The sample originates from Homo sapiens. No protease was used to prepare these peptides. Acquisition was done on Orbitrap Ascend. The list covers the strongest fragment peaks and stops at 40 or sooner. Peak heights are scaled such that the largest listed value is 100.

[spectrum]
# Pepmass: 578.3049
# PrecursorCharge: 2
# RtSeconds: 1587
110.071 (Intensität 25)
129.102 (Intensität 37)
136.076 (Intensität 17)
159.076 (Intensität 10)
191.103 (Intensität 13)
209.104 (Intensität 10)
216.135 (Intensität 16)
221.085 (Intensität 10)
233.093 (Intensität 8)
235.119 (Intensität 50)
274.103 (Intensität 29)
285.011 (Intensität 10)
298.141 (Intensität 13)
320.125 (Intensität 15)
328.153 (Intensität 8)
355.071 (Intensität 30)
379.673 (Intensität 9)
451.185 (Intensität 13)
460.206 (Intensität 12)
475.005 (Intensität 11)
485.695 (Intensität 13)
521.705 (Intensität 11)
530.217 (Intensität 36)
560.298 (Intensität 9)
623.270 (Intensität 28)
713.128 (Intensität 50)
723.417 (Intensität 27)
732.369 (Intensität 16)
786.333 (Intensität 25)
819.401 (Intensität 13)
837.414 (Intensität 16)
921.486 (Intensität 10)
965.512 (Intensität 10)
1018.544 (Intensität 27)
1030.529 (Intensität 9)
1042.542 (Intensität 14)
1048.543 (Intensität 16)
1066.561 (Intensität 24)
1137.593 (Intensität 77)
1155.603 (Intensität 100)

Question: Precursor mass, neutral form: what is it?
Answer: In daltons, 1154.595, from (m/z − 1.00728) × 2.

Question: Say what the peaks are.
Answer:
110.07  H immonium
191.10  y2+
235.12  b2+
451.19  b4+
732.37  b7-H2O+
819.40  b8-H2O+
837.41  b8+
921.49  y9+
965.51  b9+
1018.54  y10+
1048.54  b10-H2O+
1066.56  b10+
1155.60  precursor+

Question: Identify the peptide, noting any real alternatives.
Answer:
  HPTDVSISKTA, probability 99%